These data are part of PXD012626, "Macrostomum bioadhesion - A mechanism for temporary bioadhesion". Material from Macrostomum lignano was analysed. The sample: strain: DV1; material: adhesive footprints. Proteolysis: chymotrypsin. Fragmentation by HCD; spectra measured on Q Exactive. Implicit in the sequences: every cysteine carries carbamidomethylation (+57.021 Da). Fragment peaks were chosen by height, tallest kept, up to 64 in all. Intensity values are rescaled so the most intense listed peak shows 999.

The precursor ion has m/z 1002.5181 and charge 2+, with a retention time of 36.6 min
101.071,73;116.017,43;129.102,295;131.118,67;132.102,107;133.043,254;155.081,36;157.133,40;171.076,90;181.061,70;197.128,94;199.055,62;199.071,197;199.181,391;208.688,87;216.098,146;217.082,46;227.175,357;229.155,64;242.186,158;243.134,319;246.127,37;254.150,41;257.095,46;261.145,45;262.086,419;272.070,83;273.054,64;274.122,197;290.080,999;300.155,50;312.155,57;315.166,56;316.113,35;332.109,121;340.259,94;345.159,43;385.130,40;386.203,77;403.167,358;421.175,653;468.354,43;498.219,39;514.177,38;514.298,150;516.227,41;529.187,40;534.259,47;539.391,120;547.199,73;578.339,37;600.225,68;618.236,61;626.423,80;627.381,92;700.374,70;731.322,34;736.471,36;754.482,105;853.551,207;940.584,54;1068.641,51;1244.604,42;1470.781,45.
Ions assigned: y3 at 421.175, a2 at 199.181, y3-18 at 403.167, b2 at 227.175, y2-18 at 243.134, imm(C(cam)) at 133.043, b8 at 853.551, int. SED at 332.109, b5 at 539.391, y1 at 132.102, b7 at 754.482, b3 at 340.259, b6 at 626.423, int. ASQV at 386.203, imm(Q) at 101.071, b13^2+ at 700.374, int. SQV at 315.166, b9 at 940.584, b10 at 1068.641, int. DAI at 300.155, y4 at 534.259, y2 at 261.145, b14 at 1470.781, int. AIC at 345.159, b4 at 468.354, b11^2+ at 578.339, b7-18 at 736.471, int. EDA at 316.113
ID: IIIKASQVSQSEDAICEL (99%)
Calculated monoisotopic mass: 2003.0245 Da | Share of listed intensity explained: 49% | Backbone bonds with an ion: 15 of 17 | Cleavage: one end was not made by the enzyme | Stretches of unproven order: E12-D13